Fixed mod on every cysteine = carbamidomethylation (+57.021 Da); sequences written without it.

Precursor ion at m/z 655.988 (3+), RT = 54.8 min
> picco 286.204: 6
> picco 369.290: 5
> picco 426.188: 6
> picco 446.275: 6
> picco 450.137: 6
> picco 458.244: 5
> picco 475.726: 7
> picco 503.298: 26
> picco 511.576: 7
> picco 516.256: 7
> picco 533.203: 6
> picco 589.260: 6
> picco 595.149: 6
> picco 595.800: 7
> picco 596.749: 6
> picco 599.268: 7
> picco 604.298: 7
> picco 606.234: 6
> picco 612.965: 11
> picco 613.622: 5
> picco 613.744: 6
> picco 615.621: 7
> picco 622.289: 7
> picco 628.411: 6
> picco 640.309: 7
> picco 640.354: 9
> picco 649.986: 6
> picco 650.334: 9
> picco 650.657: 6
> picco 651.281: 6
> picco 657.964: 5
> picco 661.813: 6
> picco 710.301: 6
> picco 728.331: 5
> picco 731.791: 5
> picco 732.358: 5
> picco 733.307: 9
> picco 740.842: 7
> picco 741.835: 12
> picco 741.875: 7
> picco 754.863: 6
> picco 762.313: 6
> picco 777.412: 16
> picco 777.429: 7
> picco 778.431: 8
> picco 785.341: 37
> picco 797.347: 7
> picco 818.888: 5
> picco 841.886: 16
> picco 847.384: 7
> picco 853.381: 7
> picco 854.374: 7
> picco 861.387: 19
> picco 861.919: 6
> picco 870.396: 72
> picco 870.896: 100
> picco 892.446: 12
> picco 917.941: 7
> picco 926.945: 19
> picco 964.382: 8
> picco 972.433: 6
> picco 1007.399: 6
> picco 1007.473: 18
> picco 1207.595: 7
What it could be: {"LIGLSCDSLDN[Deamidated]HHGWIK": "moderate, 70%", "LIGLSCDSIDN[Deamidated]HHGWIK": "very low, 30%"}
The I/L forms fit the peaks equally well.
Measured neutral mass: 1964.942 Da
Peak labels (top candidate):
* 446.275 = y3
* 503.298 = y4
* 604.298 = y10^2
* 640.354 = y5
* 649.986 = parent-H2O^3
* 661.813 = y11^2
* 733.307 = y12-NH3^2
* 741.835 = y12^2
* 777.412 = y6
* 785.341 = y13^2
* 841.886 = y14^2
* 861.387 = y15-H2O^2
* 870.396 = y15^2
* 870.896 = y15^2+i
* 892.446 = y7
* 917.941 = y16-H2O^2
* 926.945 = y16^2
* 1007.473 = y8
* 1207.595 = y10

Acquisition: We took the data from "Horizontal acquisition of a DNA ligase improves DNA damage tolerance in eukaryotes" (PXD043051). Derived from Adineta vaga. Sample conditions: material: whole animal soluble protein extract. The sample was digested using trypsin. Instrument for these spectra: timsTOF Pro.